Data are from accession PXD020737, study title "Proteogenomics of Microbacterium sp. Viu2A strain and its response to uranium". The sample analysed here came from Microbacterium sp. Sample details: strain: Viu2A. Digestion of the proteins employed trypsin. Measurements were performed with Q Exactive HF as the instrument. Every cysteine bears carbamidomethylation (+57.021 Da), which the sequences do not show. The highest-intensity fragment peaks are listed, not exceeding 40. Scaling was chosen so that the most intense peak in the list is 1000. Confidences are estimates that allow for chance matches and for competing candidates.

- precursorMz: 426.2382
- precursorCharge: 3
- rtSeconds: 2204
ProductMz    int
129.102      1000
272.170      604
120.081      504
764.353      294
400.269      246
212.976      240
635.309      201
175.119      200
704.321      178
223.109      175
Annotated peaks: 175.119 y1 +R | 272.170 y2 +P | 400.269 y3 +K | 635.309 b5 | 764.353 b6 +E | 223.109 a2
Candidates: {"SYRLDEIKPR": 0.99}
PTMs: none; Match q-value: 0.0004; Observed mass: 1275.693 Da